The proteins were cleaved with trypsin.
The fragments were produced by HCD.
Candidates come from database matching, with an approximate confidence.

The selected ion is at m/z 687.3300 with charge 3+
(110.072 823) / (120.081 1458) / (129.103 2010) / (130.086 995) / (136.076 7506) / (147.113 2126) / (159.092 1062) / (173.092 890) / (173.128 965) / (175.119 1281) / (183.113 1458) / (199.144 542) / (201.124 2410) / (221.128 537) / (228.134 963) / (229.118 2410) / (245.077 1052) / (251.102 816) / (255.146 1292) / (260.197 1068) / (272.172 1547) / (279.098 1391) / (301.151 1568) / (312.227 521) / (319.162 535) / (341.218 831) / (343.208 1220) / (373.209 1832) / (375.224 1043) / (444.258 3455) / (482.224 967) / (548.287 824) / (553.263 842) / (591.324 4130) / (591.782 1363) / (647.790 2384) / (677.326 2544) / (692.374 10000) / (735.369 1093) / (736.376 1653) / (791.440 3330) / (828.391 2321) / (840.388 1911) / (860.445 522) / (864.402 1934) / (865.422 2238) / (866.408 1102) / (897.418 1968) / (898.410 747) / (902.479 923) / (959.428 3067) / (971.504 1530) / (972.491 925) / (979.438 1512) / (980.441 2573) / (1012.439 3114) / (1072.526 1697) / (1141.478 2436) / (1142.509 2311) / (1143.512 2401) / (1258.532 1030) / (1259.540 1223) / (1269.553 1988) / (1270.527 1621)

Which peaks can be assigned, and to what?
120.08 (immonium F) | 136.08 (immonium Y) | 173.09 (int. TA) | 173.13 (int. VT-CO) | 175.12 (y1) | 183.11 (int. VT-H2O) | 201.12 (int. VT) | 228.13 (int. QV) | 245.08 (int. DE) | 251.10 (int. YD-CO) | 255.15 (y2-NH3) | 272.17 (y2) | 279.10 (int. YD) | 343.21 (y3) | 444.26 (y4) | 548.29 (b4) | 591.32 (y5) | 677.33 (b5) | 692.37 (y6) | 791.44 (y7) | 840.39 (b6) | 897.42 (b7) | 902.48 (y8-NH3) | 1012.44 (b8) | 1141.48 (b9) | 1269.55 (b10)

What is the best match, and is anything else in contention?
{"LRYDEYGDEQVTFTAPR": "secure"}

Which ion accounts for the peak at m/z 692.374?
The ion at m/z 692.374 is y6, corresponding to the last 6 residues (TFTAPR), charge 1+.

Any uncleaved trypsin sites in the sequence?
1; cleavage was missed after R2.

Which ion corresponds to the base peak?
m/z 692.374 is labelled y6, which refers to the last 6 residues (TFTAPR), charge 1+.

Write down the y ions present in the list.
y1, y2, y3, y4, y5, y6 and y7.